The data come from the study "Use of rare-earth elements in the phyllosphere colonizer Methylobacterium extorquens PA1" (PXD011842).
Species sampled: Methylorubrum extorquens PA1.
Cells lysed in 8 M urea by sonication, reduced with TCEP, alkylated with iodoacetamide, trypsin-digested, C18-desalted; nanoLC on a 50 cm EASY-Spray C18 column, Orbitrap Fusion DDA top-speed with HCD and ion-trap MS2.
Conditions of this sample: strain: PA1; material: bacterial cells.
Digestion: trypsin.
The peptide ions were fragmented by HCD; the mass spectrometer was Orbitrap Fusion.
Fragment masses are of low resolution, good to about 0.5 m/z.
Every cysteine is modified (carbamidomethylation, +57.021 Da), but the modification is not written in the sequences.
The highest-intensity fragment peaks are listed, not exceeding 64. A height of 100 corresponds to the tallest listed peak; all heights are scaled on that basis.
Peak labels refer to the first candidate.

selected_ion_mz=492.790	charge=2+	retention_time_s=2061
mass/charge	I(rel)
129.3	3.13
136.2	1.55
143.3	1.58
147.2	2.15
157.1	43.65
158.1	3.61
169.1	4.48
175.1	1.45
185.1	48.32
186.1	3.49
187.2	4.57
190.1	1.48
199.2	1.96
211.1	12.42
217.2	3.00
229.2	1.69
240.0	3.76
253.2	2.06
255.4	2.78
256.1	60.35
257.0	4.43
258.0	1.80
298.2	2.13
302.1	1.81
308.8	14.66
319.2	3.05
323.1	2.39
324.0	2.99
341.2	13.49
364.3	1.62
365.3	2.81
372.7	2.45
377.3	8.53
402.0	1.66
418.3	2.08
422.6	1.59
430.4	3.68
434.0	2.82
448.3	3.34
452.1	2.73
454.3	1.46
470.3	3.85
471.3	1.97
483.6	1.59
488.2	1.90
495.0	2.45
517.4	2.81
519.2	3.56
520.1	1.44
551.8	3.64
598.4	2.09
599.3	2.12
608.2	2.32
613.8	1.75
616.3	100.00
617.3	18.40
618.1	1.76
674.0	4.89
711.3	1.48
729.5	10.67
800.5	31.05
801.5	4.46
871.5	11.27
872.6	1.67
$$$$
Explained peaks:
y1+ 147.2
a2+ 157.1
b2+ 185.1
b3+ 256.1
y6++ 308.8
a4+ 341.2
y7++ 365.3
y3+ 377.3
y6-H2O+ 598.4
y6-NH3+ 599.3
y6+ 616.3
y6+ isotope 617.3
y7+ 729.5
y8+ 800.5
y8+ isotope 801.5
y9+ 871.5
y9+ isotope 872.6
Leading candidate: LAALPAATEK, high, 99%
Formula: C44H77N11O14
Calculated monoisotopic mass: 983.5651 Da
Bonds covered: 6 of 9
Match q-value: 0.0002
Observed mass: 983.565 Da